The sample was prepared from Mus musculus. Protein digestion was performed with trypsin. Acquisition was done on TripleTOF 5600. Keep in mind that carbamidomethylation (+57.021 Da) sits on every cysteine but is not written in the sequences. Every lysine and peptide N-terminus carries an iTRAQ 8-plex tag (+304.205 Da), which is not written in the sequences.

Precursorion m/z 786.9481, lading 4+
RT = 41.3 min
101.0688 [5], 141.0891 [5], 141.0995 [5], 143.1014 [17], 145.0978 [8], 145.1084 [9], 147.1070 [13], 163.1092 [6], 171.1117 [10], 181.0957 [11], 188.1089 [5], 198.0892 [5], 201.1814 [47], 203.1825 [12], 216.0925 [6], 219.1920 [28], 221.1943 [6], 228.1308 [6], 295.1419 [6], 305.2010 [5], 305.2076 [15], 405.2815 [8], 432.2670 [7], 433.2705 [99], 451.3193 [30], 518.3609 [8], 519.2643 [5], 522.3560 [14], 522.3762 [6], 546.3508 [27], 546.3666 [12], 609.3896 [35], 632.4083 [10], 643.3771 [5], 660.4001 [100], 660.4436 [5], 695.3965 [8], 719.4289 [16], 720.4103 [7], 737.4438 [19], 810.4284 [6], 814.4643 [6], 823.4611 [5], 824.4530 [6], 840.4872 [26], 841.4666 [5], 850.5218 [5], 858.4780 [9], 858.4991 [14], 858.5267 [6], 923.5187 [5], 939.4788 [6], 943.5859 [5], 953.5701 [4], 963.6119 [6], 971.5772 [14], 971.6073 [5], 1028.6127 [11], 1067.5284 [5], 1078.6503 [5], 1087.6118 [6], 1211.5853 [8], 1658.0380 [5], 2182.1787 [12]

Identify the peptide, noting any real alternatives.
QINPTLGSQEDFKDLLQSAK
Probability correct: 99%

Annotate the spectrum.
* 171.1117 = internal LG
* 305.2010 = y3++
* 405.2815 = a1+
* 433.2705 = b1+
* 451.3193 = y1+
* 518.3609 = a2+
* 522.3560 = y2+
* 546.3508 = b2+
* 609.3896 = y3+
* 632.4083 = a3+
* 643.3771 = b3-NH3+
* 660.4001 = b3+
* 719.4289 = y4-H2O+
* 720.4103 = y4-NH3+
* 737.4438 = y4+
* 810.4284 = internal DFKD
* 824.4530 = internal EDFK
* 840.4872 = b5-H2O+
* 841.4666 = b5-NH3+
* 850.5218 = y5+
* 858.4991 = b5+
* 943.5859 = a6+
* 953.5701 = b6-H2O+
* 963.6119 = y6+
* 971.5772 = b6+
* 1028.6127 = b7+
* 1078.6503 = y7+
* 1087.6118 = y14++
* 1658.0380 = y9+
* 2182.1787 = b14+